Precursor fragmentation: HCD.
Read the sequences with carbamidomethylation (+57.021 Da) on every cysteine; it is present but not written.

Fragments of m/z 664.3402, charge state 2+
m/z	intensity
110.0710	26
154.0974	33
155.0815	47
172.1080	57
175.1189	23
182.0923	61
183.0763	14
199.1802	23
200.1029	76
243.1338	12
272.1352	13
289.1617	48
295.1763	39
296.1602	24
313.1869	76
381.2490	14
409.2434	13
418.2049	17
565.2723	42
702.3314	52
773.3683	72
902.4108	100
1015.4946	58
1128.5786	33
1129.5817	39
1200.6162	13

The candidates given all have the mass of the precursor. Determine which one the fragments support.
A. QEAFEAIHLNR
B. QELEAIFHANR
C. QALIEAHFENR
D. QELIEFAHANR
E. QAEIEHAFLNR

C, peptide QALIEAHFENR.

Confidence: 99%
Peak identities: 902.41 (y7); 200.10 (b2); 313.19 (b3); 773.37 (y6); 182.09 (b2-H2O); 1015.49 (y8); 172.11 (a2); 702.33 (y5); 289.16 (y2); 565.27 (y4); 1129.58 (y9 M+1); 295.18 (b3-H2O); 1128.58 (y9); 110.07 (imm. H); 296.16 (b3-NH3); 175.12 (y1); 418.20 (y3); 183.08 (b2-NH3); 272.14 (y2-NH3); 409.24 (b4-NH3); 243.13 (int(IE))